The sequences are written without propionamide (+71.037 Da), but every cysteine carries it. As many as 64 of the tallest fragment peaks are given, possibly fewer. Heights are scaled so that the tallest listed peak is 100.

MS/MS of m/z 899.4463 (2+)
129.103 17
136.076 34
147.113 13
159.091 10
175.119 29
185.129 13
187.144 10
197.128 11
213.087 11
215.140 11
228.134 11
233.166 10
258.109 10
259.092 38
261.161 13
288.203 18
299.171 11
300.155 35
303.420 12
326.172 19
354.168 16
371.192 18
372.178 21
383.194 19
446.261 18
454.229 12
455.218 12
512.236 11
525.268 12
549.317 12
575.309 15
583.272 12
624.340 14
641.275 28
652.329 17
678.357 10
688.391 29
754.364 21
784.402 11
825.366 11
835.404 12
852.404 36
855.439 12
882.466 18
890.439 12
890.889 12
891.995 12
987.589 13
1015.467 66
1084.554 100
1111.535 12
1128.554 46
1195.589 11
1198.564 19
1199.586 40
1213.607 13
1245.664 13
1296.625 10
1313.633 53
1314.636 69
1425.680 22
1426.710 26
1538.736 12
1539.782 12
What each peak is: 1314.636 is y10 M+1; 1015.467 is y7; 1313.633 is y10; 1128.554 is y8; 1199.586 is y9; 259.092 is b2; 852.404 is y6; 136.076 is immonium Y; 175.119 is y1; 1426.710 is y11; 372.178 is b3; 652.329 is b6-H2O; 354.168 is b3-H2O; 549.317 is y4; 1111.535 is y8-NH3; 890.439 is precursor-H2O++; 1539.782 is y12; 299.171 is int LNA; 678.357 is y5; 1296.625 is y10-NH3
Putative IDs: {"EELLNALYCEFINR": "high, 98%"}
Calculated mass: 1796.8767 Da
Mass error: +0.7 ppm
Backbone bonds with an ion: 10 of 13
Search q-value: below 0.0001
Species: Homo sapiens
Neutral mass: 1796.878 Da

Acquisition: The material is from Homo sapiens. Proteins were cut into peptides with trypsin. Setup: Q Exactive HF, HCD.